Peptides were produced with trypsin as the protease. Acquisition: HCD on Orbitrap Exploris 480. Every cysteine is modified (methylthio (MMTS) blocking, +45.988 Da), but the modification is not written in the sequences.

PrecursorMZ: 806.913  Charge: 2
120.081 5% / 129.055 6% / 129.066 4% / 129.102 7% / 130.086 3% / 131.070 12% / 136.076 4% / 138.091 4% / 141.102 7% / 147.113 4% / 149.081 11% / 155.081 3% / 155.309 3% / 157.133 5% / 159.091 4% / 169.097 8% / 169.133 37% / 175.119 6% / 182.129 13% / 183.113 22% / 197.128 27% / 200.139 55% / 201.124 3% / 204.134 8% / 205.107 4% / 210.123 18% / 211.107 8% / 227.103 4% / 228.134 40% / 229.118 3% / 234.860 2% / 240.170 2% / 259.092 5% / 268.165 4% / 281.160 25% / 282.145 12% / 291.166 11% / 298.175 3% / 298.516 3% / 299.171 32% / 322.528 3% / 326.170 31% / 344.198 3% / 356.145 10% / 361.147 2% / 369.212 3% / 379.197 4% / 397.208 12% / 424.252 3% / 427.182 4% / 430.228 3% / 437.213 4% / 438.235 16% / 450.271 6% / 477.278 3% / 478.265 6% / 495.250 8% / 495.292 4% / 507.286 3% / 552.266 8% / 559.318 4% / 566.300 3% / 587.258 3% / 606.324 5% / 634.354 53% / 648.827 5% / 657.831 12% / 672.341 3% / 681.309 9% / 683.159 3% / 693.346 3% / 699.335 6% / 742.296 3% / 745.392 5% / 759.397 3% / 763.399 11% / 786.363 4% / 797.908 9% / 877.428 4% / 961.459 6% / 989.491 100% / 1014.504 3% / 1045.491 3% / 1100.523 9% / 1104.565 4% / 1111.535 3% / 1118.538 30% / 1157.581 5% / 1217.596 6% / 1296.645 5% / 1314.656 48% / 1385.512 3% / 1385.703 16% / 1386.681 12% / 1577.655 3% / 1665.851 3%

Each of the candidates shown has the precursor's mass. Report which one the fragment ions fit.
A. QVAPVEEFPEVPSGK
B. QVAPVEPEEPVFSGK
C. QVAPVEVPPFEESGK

B.

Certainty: 99%
Annotated peaks: 120.081 immonium F, 129.102 y1-H2O, 130.086 y1-NH3, 141.102 internal AP-CO, 147.113 y1, 169.097 internal AP, 169.133 internal PV-CO, 197.128 internal PV, 200.139 a2, 201.124 internal VE-CO, 204.134 y2, 210.123 b2-H2O, 211.107 b2-NH3, 227.103 internal EP, 228.134 b2, 229.118 internal VE, 259.092 internal EE, 268.165 internal VAP, 281.160 b3-H2O, 282.145 b3-NH3, 291.166 y3, 299.171 b3, 326.170 internal PVE, 344.198 internal PVF, 356.145 internal EPE, 379.197 b4-NH3, 397.208 internal APVE, 438.235 y4, 477.278 b5-H2O, 478.265 b5-NH3, 495.250 y9^2, 495.292 b5, 552.266 internal PVEPE, 606.324 b6-H2O, 634.354 y6, 648.827 y12-H2O^2, 657.831 y12^2, 681.309 internal PVEPEE, 693.346 y13^2, 699.335 internal PEEPVF, 745.392 y7-H2O, 763.399 y7, 797.908 precursor-H2O^2, 961.459 b9-H2O, 989.491 y9, 1100.523 y10-H2O, 1118.538 y10, 1157.581 b11-H2O, 1217.596 y11, 1296.645 y12-H2O, 1314.656 y12, 1385.703 y13